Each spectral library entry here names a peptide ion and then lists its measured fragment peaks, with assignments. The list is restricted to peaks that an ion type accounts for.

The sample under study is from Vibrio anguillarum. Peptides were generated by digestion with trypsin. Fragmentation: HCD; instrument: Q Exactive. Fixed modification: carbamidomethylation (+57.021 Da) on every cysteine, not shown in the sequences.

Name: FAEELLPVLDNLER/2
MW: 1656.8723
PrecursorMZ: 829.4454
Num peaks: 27
120.08 36 imm. F
169.13 6 internal-PV-28
173.09 3 internal-AE-28
175.12 16 y1
191.12 16 a2
197.13 6 internal-PV
201.09 14 internal-AE
215.14 5 internal-EL-28
219.11 25 b2
227.18 4 internal-LL
241.08 5 internal-EE-18
243.13 10 internal-EL
259.09 17 internal-EE
330.13 15 internal-AEE
348.16 14 b3
356.22 3 internal-ELL
443.21 7 internal-AEEL
477.20 12 b4
531.29 23 y4
562.29 7 a5
590.28 7 b5
646.32 4 y5
759.40 5 y6
938.50 3 y8-17
955.52 100 y8
1068.61 17 y9
1181.69 6 y10
Match confidence: firm, 99%

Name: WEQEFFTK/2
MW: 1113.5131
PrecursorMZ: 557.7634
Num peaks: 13
84.04 31 imm. E-18
84.08 31 imm. K-17
101.07 19 imm. Q
102.06 19 imm. E
120.08 55 imm. F
129.10 38 y1-18
130.09 19 y1-17
147.11 35 y1
159.09 100 imm. W
248.16 21 y2
288.13 8 a2
395.23 13 y3
542.30 9 y4
Match confidence: firm, 99%

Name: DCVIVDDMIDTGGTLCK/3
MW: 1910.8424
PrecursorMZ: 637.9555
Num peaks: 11
147.11 33 y1
276.07 84 b2
307.14 90 y2
330.13 31 internal-VDD
375.13 100 b3
488.22 48 b4
578.30 21 y5
587.29 17 b5
635.32 46 y6
736.37 40 y7
851.39 56 y8
Match confidence: firm, 99%

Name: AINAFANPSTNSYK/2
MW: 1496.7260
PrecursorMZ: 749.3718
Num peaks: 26
120.08 58 imm. F
129.10 17 y1-18
130.09 10 y1-17
136.08 11 imm. Y
147.11 13 y1
157.13 100 a2
158.09 32 internal-NA-28
185.13 51 b2
186.09 43 internal-NA
191.12 11 internal-AF-28
219.11 14 internal-AF
228.13 12 internal-IN
290.15 7 internal-AFA
299.17 71 b3
310.18 8 y2
333.16 37 internal-NAF
342.21 8 a4
370.21 27 b4
397.21 10 y3
404.19 15 internal-NAFA
511.25 11 y4
612.30 9 y5
796.38 49 y7
910.43 17 y8
981.46 21 y9
1128.53 9 y10
Match confidence: firm, 99%

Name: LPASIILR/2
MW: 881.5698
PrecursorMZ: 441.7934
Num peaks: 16
70.07 85 imm. P
86.10 100 imm. L/I
141.10 25 internal-PA-28
169.10 20 internal-PA
175.12 10 y1
183.15 10 a2
211.14 9 b2
256.13 4 internal-PAS
351.20 2 b4-18
376.24 6 y7-18^2+
385.25 33 y7^2+
401.29 5 y3
514.37 3 y4
601.40 11 y5
672.44 9 y6
769.50 3 y7
Match confidence: firm, 99%

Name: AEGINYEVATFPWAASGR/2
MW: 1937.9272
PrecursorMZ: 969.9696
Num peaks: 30
136.08 78 imm. Y
143.12 65 internal-GI-28
171.11 27 internal-GI
173.09 29 a2
175.12 29 y1
187.07 16 internal-EG
201.09 68 b2
228.13 16 internal-IN
250.12 22 internal-NY-28
258.11 99 b3
278.11 46 internal-NY
285.16 26 internal-GIN
293.11 21 internal-YE
319.17 27 y3
343.20 36 a4
355.18 16 internal-PWA
371.19 15 b4
390.21 24 y4
407.16 32 internal-NYE
461.25 22 y5
468.21 24 b5-17
631.27 13 b6-17
744.38 100 y7
891.45 35 y8
992.49 48 y9
1063.53 77 y10
1162.60 46 y11
1291.64 38 y12
1454.71 19 y13
1568.75 20 y14
Match confidence: firm, 99%